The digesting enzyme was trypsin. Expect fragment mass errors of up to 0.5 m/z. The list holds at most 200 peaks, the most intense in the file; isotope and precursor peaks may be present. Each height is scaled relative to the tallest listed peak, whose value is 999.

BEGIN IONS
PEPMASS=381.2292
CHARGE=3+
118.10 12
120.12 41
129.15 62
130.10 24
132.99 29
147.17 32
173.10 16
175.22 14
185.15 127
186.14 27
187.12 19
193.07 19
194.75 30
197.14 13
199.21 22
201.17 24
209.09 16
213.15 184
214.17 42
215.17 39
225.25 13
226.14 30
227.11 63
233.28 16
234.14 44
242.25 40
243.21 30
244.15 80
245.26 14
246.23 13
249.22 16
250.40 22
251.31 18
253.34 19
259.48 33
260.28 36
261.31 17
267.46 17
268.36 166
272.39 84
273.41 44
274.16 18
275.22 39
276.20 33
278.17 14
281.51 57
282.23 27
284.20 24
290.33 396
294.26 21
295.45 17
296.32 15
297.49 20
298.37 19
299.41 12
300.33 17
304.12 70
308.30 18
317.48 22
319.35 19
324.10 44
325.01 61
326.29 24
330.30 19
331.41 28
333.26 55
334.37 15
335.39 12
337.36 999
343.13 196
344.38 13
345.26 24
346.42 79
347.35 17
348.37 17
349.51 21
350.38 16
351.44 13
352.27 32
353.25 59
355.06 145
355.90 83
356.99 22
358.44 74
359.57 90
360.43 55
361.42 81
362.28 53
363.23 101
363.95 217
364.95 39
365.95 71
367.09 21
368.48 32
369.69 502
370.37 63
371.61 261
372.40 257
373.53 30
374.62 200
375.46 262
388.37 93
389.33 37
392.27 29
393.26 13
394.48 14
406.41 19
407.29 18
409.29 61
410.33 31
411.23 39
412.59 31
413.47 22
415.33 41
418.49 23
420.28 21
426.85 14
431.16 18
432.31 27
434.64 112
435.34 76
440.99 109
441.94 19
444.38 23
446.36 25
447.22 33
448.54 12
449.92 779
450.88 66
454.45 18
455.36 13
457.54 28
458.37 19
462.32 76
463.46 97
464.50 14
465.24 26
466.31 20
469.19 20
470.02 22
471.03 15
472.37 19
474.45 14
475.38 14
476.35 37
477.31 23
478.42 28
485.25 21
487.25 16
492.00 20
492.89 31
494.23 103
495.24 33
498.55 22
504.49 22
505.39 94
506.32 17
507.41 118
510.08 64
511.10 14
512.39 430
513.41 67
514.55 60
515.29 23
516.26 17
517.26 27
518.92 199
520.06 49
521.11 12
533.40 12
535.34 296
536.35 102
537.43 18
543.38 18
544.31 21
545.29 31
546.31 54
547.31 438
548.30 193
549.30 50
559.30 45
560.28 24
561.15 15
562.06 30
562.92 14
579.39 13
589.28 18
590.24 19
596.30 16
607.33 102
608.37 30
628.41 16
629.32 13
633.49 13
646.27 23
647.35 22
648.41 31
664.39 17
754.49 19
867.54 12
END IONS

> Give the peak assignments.
147.17	y1 +K
275.22	y2 +K
388.37	y3 +L
535.34	y4 +F
268.36	y4^2
648.41	y5 +L
449.92	y7^2 +HL
343.13	y8^3 +Q
244.15	b2 +DQ
494.23	b4 +HL
607.33	b5 +L
434.64	b7^2 +FL
363.23	b3-18
375.46	precursor-18^3
120.12	imm F
495.24	b4+i
536.35	y4+i
608.37	b5+i

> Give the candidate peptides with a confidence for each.
DQHLLFLKK, confident, 99%

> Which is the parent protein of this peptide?
Protein farnesyltransferase subunit beta (CGI_10005852, K1QG68), residues 100 to 108; it is shared, with other genes numbering 1.

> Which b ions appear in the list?
b2, b4, b5 and b7.

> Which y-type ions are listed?
y1, y2, y3, y4, y5, y7 and y8.